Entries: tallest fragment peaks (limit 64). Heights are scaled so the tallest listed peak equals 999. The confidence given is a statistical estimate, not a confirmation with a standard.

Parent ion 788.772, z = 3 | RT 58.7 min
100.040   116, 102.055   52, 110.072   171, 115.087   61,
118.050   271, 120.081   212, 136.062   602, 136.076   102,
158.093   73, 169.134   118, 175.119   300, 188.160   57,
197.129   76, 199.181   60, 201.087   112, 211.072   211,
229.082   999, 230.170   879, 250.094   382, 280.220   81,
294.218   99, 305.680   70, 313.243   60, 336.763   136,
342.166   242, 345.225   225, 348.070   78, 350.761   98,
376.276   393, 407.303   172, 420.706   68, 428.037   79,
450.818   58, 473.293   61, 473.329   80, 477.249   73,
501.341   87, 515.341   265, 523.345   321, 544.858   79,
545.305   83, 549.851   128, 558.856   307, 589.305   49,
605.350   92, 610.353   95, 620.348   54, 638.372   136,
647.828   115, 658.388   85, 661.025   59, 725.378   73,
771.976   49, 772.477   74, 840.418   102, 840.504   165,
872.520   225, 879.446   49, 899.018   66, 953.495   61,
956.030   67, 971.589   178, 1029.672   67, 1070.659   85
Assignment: (tmt)-QLLDDHK(succ)DVVTLLAEGLR
P(correct): 0.30
Could also be: n/a
Precursor neutral mass: 2363.294 Da
Annotated peaks:
imm(E): 102.055
imm(H): 110.072
y1-NH3: 158.093
y1: 175.119
cleaved tag: 230.170
y3: 345.225
y5: 545.305
b8++: 647.828
y6: 658.388
y8: 872.520
y9: 971.589
y10: 1070.659

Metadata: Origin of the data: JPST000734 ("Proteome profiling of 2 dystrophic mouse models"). Sample origin: Mus musculus. Conditions of this sample: strain: C57BL/6 background; material: tibialis anterior muscle; health: mixed: healthy and Duchenne muscular dystrophy models; multiplexed genotypes: wild type, mdx, mdx52 (3 mice each); fraction: IEF fraction 18. Digestion of the proteins employed trypsin. Setup: Q Exactive, HCD.